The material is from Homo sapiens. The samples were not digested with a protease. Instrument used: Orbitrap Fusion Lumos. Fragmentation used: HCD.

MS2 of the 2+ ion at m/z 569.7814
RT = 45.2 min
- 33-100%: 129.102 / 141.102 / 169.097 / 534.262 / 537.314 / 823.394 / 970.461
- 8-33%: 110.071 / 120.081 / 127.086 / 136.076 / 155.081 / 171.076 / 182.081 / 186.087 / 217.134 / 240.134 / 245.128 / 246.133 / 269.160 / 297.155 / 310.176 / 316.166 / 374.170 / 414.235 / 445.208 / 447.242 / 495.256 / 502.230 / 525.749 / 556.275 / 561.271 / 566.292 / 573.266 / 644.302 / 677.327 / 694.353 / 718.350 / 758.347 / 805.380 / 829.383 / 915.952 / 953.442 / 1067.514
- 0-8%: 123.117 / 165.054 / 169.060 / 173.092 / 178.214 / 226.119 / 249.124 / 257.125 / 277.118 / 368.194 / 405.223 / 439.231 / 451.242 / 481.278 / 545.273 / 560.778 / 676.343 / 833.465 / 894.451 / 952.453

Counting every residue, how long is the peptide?
10 residues in total.

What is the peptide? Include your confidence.
- APFEQAGQKY (99%)

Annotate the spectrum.
120.081 → immonium F
136.076 → immonium Y
141.102 → a2
169.097 → b2
182.081 → y1
186.087 → internal GQ
217.134 → internal PF-CO
245.128 → internal PF
249.124 → internal FE-CO
257.125 → internal QAG
277.118 → internal FE
310.176 → y2
316.166 → b3
374.170 → internal PFE
445.208 → b4
495.256 → y4
502.230 → internal PFEQ
525.749 → y9-NH3++
534.262 → y9++
545.273 → a5
560.778 → precursor-H2O++
561.271 → precursor-NH3++
566.292 → y5
573.266 → b5
644.302 → b6
677.327 → y6-NH3
694.353 → y6
805.380 → y7-H2O
823.394 → y7
829.383 → b8
952.453 → y8-H2O
953.442 → y8-NH3
970.461 → y8
1067.514 → y9

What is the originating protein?
Epidermal growth factor receptor kinase substrate 8-like protein 2 (EPS8L2, Q9H6S3), residues 556 to 565.

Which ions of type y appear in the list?
y1, y2, y4, y5, y6, y7, y8 and y9.